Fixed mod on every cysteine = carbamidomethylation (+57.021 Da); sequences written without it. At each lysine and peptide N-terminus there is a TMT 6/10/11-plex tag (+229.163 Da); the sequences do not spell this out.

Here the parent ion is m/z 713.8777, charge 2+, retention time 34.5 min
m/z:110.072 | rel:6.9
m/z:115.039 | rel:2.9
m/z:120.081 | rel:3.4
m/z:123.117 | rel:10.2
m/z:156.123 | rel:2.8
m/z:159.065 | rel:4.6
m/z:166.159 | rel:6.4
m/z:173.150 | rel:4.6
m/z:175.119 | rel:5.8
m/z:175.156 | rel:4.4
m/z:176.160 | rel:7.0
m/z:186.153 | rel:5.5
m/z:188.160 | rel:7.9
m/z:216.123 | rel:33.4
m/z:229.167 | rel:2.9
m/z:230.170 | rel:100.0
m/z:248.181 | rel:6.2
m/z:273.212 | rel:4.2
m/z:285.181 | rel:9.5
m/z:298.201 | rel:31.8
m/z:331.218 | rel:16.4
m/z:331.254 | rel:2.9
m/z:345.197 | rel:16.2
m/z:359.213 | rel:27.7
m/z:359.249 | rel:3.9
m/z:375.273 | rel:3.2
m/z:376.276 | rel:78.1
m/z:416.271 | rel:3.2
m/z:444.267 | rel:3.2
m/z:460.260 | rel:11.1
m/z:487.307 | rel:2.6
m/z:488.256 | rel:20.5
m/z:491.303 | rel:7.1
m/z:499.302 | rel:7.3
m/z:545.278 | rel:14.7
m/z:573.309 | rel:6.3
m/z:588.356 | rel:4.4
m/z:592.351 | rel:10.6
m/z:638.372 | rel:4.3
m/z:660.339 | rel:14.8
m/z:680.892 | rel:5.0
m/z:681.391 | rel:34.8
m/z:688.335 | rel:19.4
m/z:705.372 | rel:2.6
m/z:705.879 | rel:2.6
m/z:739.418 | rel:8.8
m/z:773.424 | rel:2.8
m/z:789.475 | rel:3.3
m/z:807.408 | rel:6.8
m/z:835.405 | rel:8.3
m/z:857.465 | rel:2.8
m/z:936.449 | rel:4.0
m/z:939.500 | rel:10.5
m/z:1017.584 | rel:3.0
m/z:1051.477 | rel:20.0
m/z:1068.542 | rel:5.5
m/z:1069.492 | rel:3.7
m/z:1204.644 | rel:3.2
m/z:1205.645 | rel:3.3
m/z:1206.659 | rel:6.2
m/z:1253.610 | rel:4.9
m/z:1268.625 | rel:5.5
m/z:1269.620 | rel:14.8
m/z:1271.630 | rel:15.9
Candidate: EEGE[Methyl]FTDK
Match probability: 90%
Molecular formula: C57[13C]8H101N11[15N]2O22
Precursor mass error: +1.1 ppm
Share of listed intensity explained: 55%
Cleavages seen: 7 of 7
Protein's organism: Mus musculus
Measured neutral mass: 1425.741 Da
Peaks accounted for: 120.081: Imm-F | 230.170: tag ion | 331.218: a(1) | 359.213: b(1) | 359.249: y(1)-NH3 | 376.276: y(1) | 460.260: a(2) | 488.256: b(2) | 491.303: y(2) | 545.278: b(3) | 592.351: y(3) | 660.339: a(4) | 688.335: b(4) | 739.418: y(4) | 807.408: a(5) | 835.405: b(5) | 936.449: b(6) | 939.500: y(6) | 1051.477: b(7) | 1068.542: y(7)

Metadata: The sample was taken from Mus musculus. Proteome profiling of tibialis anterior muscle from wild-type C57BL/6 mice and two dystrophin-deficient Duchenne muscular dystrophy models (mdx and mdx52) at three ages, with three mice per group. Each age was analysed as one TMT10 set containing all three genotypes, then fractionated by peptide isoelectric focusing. Digested with trypsin. Fragmentation by HCD; spectra measured on Q Exactive.